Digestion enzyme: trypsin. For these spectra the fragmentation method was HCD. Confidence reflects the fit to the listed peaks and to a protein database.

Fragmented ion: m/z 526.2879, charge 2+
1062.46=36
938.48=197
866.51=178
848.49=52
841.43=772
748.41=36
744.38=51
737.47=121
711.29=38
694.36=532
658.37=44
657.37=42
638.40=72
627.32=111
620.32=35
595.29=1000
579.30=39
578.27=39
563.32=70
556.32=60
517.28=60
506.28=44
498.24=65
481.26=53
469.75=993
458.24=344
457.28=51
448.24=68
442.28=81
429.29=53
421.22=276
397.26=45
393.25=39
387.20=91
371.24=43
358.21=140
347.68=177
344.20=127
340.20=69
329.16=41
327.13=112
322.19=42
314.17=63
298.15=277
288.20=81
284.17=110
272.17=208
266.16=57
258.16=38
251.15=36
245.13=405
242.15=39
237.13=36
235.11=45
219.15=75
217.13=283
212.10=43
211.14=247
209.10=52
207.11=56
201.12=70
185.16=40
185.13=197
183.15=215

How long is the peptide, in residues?
9 residues.

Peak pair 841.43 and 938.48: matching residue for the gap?
The spacing comes out at 97.05. That corresponds to proline (P), residue mass 97.05.

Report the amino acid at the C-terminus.
P, that is, proline.

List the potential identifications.
LPFVHADRP (confidence 99%)

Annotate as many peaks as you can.
* 183.15 = a2
* 209.10 = int(HA)
* 211.14 = b2
* 217.13 = int(PF-CO)
* 237.13 = int(VH)
* 245.13 = int(PF)
* 272.17 = y2
* 298.15 = y5++
* 340.20 = b3-H2O
* 344.20 = int(PFV)
* 347.68 = y6++
* 358.21 = b3
* 387.20 = y3
* 421.22 = y7++
* 429.29 = a4
* 457.28 = b4
* 458.24 = y4
* 469.75 = y8++
* 481.26 = int(PFVH)
* 517.28 = precursor-H2O++
* 578.27 = y5-NH3
* 595.29 = y5
* 694.36 = y6
* 841.43 = y7
* 938.48 = y8
Apparently also in the isolation window: AIEVLQLHK, 2+, precursor 525.82. Ions: b2 185.13, y2 284.17, b3 314.17, y3 397.26, y5 638.40, y6 737.47, y7 866.51